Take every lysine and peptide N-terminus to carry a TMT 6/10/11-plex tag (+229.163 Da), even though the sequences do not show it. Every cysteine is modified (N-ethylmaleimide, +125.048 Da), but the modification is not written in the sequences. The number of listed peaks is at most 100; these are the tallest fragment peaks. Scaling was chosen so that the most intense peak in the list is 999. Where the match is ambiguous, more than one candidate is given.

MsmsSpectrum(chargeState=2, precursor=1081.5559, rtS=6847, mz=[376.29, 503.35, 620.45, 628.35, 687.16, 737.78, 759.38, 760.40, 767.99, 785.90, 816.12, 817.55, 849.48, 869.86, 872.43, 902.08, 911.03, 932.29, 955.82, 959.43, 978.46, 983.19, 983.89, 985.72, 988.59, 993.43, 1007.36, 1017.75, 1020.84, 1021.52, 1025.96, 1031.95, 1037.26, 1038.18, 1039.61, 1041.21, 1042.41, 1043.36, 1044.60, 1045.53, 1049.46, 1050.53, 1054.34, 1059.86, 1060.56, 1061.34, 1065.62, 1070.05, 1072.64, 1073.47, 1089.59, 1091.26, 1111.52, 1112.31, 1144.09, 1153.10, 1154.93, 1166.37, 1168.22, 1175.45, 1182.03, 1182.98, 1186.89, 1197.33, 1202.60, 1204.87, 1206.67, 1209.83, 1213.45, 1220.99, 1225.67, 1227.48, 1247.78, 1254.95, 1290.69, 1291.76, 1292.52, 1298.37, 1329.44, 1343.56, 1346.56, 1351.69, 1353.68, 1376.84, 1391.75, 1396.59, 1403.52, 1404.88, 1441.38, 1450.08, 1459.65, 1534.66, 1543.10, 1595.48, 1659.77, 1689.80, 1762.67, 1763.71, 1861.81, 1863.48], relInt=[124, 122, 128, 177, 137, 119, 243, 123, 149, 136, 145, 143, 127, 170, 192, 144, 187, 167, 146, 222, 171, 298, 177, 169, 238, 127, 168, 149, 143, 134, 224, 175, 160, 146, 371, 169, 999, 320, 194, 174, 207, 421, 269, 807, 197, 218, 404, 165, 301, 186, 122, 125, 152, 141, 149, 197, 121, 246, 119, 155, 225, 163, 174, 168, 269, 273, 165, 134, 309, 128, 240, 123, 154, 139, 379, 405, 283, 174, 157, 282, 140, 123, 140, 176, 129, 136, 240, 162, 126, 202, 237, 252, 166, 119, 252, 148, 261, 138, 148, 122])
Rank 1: AVCMLSNTTAIAEAWAR
Posterior probability: 0.99
Lower-ranked matches: -
PTMs: only the fixed ones
Formula: C91[13C]4H153N24[15N]O28S2
Precursor mass error: +5.1 ppm
Observed mass: 2161.097 Da
Explained peaks: y4+ (503.35), y9+ (988.59), y10+ (1089.59), y12+ (1290.69), y13+ (1403.52), y14+ (1534.66), y14++ (767.99), y15+ (1762.67), y16+ (1861.81), b3+ (628.35), b4+ (759.38), b5+ (872.43), b6+ (959.43), b10+ (1346.56), b11+ (1459.65), b13+ (1659.77), precursor-H2O++ (1072.64), b4+ isotope (760.40), y15+ isotope (1763.71)

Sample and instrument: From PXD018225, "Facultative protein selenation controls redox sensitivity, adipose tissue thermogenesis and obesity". The sample is from Mus musculus. Proteins were digested with trypsin. The fragmentation method was CID, and the measurements were made on LTQ Orbitrap Velos. MS2 resolution: low (0.5 m/z tolerance).